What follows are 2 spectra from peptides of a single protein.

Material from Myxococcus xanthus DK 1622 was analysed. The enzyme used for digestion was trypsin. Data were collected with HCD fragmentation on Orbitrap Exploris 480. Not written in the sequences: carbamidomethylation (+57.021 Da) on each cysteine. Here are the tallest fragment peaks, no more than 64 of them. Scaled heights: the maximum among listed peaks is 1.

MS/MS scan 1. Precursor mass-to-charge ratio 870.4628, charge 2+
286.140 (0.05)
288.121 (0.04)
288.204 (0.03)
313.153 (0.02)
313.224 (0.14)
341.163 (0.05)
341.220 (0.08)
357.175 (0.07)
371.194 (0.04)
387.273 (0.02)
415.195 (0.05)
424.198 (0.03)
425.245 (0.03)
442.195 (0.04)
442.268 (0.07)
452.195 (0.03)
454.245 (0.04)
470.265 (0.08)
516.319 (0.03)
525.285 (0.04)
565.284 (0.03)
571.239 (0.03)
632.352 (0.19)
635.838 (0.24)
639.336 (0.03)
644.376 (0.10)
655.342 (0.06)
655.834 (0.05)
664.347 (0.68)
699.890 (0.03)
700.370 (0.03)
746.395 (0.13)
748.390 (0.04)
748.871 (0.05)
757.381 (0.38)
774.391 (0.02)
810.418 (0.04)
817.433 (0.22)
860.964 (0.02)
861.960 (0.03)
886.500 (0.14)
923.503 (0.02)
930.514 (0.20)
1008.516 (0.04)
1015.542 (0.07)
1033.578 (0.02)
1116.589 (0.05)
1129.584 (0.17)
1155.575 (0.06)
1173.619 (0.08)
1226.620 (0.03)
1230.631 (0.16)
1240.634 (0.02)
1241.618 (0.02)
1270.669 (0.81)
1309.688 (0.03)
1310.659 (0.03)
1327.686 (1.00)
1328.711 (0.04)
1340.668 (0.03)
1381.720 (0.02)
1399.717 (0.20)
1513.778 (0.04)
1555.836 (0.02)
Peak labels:
632.352: y5+
746.395: y6+
817.433: y7+
930.514: y8+
1116.589: y9+
1173.619: y10+
1270.669: y11+
635.838: y11++
1399.717: y12+
700.370: y12++
341.220: b4+
470.265: b5+
810.418: b8+
923.503: b9+
1381.720: y12-H2O+
313.224: a4+
442.268: a5+
861.960: precursor-NH3++
286.140: int GVE
341.163: int PGW
454.245: int PGWL
525.285: int PGWLA
Match: ALGVEPGWLANPNFVR
Confidence: 99%
Close rivals: none
Probable second peptide in the scan: DIWPTNEEIQEVIR [z=2] - y2+ 288.204, y3+ 387.273, b3+ 415.195, y4+ 516.319, y5+ 644.376, y7+ 886.500, y8+ 1015.542, y9+ 1129.584, y10+ 1230.631, y11+ 1327.686

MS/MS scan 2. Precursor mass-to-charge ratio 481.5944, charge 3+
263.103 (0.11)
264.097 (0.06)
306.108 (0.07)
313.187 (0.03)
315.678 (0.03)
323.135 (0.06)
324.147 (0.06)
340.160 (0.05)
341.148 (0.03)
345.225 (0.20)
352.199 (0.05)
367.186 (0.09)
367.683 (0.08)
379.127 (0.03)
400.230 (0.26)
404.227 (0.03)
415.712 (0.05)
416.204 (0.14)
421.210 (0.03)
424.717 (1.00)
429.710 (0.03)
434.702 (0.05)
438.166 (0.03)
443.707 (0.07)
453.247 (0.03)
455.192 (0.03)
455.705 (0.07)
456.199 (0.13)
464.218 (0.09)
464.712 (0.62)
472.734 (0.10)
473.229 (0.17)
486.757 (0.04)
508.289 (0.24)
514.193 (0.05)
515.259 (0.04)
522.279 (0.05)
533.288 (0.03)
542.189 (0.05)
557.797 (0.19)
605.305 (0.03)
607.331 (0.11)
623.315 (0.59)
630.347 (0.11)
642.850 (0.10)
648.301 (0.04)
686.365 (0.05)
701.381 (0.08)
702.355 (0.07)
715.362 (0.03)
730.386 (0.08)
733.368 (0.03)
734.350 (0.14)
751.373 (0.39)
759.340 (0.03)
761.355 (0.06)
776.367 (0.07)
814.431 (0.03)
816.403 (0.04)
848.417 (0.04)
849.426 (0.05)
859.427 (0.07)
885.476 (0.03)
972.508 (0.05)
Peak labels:
400.230: y3+
515.259: y4+
730.386: y6+
859.427: y7+
972.508: y8+
486.757: y8++
557.797: y10++
607.331: y11++
642.850: y12++
686.365: y13++
421.210: y7-H2O++
453.247: b6-H2O+
Match: ASAVAALESKDPQR
Confidence: 90%
Close rivals: none
Probable second peptide in the scan: NPQDYLGR [z=2] - b3+ 340.160, y3+ 345.225, b4+ 455.192, y4+ 508.289, y5+ 623.315, y6+ 751.373

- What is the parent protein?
  Polyketide synthase type I (MXAN_3620, Q1D6B6).